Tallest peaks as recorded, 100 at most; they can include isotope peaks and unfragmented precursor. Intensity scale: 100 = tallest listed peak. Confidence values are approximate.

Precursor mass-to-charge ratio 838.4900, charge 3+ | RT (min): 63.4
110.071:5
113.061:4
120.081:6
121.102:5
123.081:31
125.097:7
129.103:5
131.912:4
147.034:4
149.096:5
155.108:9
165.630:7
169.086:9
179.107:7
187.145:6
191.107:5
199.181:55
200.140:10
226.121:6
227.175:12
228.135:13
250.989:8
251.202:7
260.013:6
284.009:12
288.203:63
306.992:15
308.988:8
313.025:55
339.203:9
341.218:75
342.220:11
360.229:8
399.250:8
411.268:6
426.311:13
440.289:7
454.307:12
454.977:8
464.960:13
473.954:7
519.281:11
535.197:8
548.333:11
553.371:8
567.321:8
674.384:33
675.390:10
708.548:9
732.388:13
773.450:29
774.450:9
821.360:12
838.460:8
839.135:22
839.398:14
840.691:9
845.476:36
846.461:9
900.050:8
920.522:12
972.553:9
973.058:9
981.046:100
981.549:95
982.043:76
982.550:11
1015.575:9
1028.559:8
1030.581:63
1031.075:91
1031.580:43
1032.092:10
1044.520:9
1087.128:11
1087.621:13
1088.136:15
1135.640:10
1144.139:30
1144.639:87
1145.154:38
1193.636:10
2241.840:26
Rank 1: LINLVGESLRLLGNTFVALSDLR
Conf.: 0.90
Next best: none
Modified residues: none
Elemental formula: C113H193N31O33
Calculated mass: 2512.4377 Da
Error: +4.2 ppm
Matched intensity: 58%
Cleavages seen: 9 of 22
Organism: Homo sapiens
Observed mass: 2512.448 Da
Residues whose order the peaks leave open: G6-R10, L11-T15, A18-D21, L22-R23
Assignments: y2+ at 288.203, y6+ at 674.384, y7+ at 773.450, y8+ at 920.522, y18++ at 981.046, y19++ at 1030.581, y20++ at 1087.128, y21++ at 1144.139, b2+ at 227.175, b3+ at 341.218, b4+ at 454.307, b5+ at 553.371, b10++ at 548.333, y21-NH3++ at 1135.640, a2+ at 199.181, a4+ at 426.311, internal-IN-CO at 200.140, internal-IN at 228.135, internal-INLV at 440.289, imm F at 120.081, b3+ isotope at 342.220, y6+ isotope at 675.390, y7+ isotope at 774.450, y18++ isotope at 981.549, y18++ 2nd isotope at 982.043, y18++ 3rd isotope at 982.550, y19++ isotope at 1031.075, y19++ 2nd isotope at 1031.580, y20++ isotope at 1087.621

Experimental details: Source species: Homo sapiens. Digestion: trypsin. Ion dissociation was performed by HCD.